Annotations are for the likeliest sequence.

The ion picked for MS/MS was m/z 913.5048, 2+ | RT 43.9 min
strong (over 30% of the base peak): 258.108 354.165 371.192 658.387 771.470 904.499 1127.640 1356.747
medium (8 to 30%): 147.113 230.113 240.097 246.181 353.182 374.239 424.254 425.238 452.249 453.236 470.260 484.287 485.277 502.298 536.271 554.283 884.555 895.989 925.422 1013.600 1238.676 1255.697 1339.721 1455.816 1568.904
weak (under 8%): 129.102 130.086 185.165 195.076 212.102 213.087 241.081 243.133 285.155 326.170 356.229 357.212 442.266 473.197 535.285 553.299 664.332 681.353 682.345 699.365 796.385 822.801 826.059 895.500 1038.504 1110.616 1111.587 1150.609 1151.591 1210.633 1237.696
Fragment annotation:
147.11  y1 +K
246.18  y2 +V
374.24  y3 +Q
502.30  y4 +Q
658.39  y5 +K[Formyl]
771.47  y6 +L
884.56  y7 +L
1013.60  y8 +E
1127.64  y9 +N
1255.70  y10 +Q
1356.75  y11 +T
1455.82  y12 +V
1568.90  y13 +L
258.11  b2 +QE
371.19  b3 +L
470.26  b4 +V
699.37  b6 +TQ
129.10  y1-H2O
130.09  y1-NH3
356.23  y3-H2O
357.21  y3-NH3
484.29  y4-H2O
1110.62  y9-NH3
1237.70  y10-H2O
1238.68  y10-NH3
1339.72  y11-NH3
240.10  b2-H2O
241.08  b2-NH3
353.18  b3-H2O
354.17  b3-NH3
452.25  b4-H2O
453.24  b4-NH3
553.30  b5-H2O
554.28  b5-NH3
681.35  b6-H2O
682.35  b6-NH3
796.39  b7-NH3
925.42  b8-NH3
1038.50  b9-NH3
1150.61  b10-H2O
1151.59  b10-NH3
230.11  a2
442.27  a4
904.50  p-H2O++
243.13  internal EL
285.16  internal K[Formyl]Q
473.20  internal TQNE
Shortlist:
#1 QELVTQNELLK[Formyl]QQVK (0.90)
Molecular formula: C79H136N22O27 | Calculated monoisotopic mass: 1824.9945 Da | Precursor mass error: +0.3 ppm | Share of listed intensity explained: 89% | Bond coverage: 13 of 14 | Source protein: TNFAIP3-interacting protein 1 (TNIP1, Q15025) | Organism: Homo sapiens | Precursor neutral mass: 1824.995 Da

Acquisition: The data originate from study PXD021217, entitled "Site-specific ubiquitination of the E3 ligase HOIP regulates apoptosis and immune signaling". Sample from Homo sapiens. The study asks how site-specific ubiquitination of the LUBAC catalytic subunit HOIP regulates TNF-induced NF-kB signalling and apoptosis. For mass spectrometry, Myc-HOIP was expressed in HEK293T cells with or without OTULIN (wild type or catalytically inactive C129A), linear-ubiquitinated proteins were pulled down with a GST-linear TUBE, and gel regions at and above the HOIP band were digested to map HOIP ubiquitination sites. Conditions of this sample: strain: HEK293T; material: cells; extract: GST-linear TUBE pulldown, in-gel tryptic digest. Protease for the digest: trypsin. Instrument = Q Exactive; fragmentation = HCD.